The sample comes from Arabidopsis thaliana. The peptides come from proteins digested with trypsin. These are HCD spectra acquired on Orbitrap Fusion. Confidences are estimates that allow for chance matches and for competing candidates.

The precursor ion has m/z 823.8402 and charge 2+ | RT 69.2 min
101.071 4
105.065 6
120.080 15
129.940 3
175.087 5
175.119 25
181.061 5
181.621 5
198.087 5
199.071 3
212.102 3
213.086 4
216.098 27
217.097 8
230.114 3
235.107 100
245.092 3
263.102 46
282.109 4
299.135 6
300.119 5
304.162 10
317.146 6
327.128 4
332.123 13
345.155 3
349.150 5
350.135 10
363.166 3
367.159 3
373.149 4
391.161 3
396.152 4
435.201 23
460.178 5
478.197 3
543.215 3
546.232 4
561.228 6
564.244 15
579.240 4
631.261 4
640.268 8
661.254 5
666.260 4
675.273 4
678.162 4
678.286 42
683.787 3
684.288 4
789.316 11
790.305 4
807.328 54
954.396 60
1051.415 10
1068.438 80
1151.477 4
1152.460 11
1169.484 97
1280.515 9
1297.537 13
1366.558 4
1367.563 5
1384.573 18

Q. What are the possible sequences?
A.
#1 DFSQTNFENEMER [secure]

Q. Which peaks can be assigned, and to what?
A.
  101.071 Imm-Q
  120.080 Imm-F
  175.119 y1
  198.087 SQ-H2O internal
  212.102 QT-H2O internal
  216.098 SQ internal
  230.114 QT internal
  235.107 a2
  245.092 b2-H2O
  263.102 b2
  299.135 SQT-H2O internal
  304.162 y2
  317.146 SQT internal
  332.123 b3-H2O
  345.155 FSQ-H2O internal
  350.135 b3
  363.166 FSQ internal
  373.149 NFE-H2O internal
  391.161 NFE internal
  435.201 y3
  460.178 b4-H2O
  478.197 b4
  546.232 y4-H2O
  561.228 b5-H2O
  564.244 y4
  579.240 b5
  640.268 y10-H2O 2+
  661.254 y5-NH3
  675.273 b6-H2O
  678.286 y5
  683.787 y11-H2O 2+
  684.288 y11-H2O 2+ 13C
  789.316 y6-H2O
  790.305 y6-NH3
  807.328 y6
  954.396 y7
  1051.415 y8-NH3
  1068.438 y8
  1151.477 y9-H2O
  1152.460 y9-NH3
  1169.484 y9
  1280.515 y10-NH3
  1297.537 y10
  1366.558 y11-H2O
  1367.563 y11-NH3
  1384.573 y11